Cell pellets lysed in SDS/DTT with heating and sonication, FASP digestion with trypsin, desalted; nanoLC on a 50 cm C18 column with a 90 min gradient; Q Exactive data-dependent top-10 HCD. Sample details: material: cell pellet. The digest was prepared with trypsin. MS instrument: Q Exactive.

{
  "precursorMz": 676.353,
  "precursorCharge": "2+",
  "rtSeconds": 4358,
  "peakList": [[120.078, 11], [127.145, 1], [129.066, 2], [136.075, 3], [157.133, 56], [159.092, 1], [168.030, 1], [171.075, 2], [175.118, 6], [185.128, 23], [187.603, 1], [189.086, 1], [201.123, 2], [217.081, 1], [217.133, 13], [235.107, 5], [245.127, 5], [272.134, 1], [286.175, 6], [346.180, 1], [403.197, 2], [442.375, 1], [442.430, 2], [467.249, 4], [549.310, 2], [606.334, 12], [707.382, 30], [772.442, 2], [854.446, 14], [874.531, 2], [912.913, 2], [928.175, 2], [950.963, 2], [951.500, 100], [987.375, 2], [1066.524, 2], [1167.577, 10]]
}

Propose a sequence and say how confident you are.
AITDPFTGLFNR
ID confidence: almost certain

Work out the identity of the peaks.
imm(F) (120.08), a2 (157.13), y1 (175.12), b2 (185.13), int(TD-CO) (189.09), int(TD) (217.08), int(PF-CO) (217.13), int(PF) (245.13), y2-NH3 (272.13), b3 (286.18), int(PFTG) (403.20), y8-H2O(2+) (467.25), y4 (549.31), y5 (606.33), y6 (707.38), y7 (854.45), y8 (951.50), y9 (1066.52), y10 (1167.58)

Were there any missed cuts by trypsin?
Count: 0.

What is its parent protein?
diguanylate cyclase (HMPREF9195_00689, A0AA87TFB2, Treponema medium), residues 162 to 173.

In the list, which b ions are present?
b2 and b3.

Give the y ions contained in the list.
y1, y4, y5, y6, y7, y8, y9 and y10.